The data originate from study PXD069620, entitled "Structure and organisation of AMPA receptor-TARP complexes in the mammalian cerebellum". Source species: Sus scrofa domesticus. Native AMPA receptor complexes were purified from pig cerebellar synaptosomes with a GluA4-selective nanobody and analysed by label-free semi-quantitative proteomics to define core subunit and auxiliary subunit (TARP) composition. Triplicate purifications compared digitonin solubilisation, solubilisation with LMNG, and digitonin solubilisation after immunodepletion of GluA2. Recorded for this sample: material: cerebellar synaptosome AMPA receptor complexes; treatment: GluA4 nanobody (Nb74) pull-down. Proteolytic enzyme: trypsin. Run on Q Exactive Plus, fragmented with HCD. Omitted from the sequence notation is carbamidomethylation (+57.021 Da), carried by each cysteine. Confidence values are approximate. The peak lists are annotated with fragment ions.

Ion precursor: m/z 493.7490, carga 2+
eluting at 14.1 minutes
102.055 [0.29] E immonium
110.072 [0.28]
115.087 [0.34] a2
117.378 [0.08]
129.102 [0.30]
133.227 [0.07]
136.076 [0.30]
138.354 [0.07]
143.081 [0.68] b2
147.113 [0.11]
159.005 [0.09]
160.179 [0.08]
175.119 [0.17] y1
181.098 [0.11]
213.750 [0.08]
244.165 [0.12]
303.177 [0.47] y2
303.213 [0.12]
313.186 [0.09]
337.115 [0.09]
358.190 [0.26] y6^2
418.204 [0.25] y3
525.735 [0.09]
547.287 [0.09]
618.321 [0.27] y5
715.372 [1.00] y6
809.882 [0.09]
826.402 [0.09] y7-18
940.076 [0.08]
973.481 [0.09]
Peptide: AAEPTVDQR
Posterior probability: 0.99
Formula: C40H67N13O16; Theoretical neutral mass: 985.4829 Da; Error: +0.6 ppm; Explained intensity: 61%; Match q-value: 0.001; Observed mass: 985.483 Da; Residues the ladder does not order: T5-V6